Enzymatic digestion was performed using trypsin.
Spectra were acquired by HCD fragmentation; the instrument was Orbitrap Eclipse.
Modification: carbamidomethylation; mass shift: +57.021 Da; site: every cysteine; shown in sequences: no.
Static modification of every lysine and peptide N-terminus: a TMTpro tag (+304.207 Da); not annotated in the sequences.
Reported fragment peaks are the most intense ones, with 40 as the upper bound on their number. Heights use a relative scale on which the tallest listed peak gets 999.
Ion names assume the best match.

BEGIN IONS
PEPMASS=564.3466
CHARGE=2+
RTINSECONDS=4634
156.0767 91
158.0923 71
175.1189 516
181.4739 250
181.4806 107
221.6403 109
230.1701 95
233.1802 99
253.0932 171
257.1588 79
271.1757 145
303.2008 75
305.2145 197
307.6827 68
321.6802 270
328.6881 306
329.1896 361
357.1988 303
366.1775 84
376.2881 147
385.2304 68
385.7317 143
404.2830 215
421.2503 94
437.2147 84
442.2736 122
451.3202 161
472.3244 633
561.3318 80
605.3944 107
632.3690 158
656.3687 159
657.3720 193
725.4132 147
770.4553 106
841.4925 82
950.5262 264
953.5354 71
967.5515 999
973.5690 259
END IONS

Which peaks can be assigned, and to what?
175.1189: y1; 472.3244: y4; 404.2830: b1; 656.3687: b3; 385.2304: b4^2; 158.0923: y1-17; 271.1757: y2-17; 376.2881: a1; 366.1775: internal HDL; 437.2147: internal HDLA; 305.2145: tag ion

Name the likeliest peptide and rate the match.
VHDLALR - very likely, 95%

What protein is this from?
Putative RNA-binding protein Luc7-like 2 (LUC7L2, Q9Y383, Homo sapiens), residues 62 to 68; number of other genes with the same peptide: 1.

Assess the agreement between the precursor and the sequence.
Expected m/z 564.3464; deviation +0.3 ppm.

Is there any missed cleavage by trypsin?
None were missed.

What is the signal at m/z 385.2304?
m/z 385.2304, ion b4^2, the first 4 residues (VHDL), charge 2+.